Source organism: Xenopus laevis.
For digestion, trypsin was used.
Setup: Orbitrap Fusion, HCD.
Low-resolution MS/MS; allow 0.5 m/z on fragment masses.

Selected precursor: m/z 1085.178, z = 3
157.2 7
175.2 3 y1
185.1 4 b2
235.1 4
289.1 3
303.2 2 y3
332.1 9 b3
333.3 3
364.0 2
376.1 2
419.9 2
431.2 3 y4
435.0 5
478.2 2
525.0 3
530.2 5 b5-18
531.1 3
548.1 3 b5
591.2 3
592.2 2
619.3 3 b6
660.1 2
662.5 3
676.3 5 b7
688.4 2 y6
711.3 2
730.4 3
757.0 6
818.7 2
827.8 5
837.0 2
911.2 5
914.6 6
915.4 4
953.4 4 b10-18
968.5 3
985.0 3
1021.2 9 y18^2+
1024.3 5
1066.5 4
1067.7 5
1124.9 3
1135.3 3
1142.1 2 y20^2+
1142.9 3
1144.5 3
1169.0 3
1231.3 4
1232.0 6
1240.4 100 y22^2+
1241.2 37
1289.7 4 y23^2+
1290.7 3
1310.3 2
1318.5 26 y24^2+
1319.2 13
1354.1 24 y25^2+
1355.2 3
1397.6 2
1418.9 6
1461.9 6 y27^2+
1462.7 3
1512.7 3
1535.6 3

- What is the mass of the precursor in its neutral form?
  Neutral mass: 3252.512 Da; formula: (m/z − 1.00728) × 3.

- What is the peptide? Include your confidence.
  AIM[Oxidation]SEAGVPVIEGYHGDDQSDQHLKEQAGR
Chance of being right: 99%

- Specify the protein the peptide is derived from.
  Methylcrotonoyl-CoA carboxylase subunit alpha, mitochondrial (mccc1.S, Q6GMB7), residues 162 to 191 (shared; other genes: 1).

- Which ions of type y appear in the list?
  y1, y3, y4, y6, y18, y20, y22, y23, y24, y25 and y27.

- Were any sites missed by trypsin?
  1, C-terminal to K25.

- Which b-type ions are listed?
  b2, b3, b5, b6 and b7.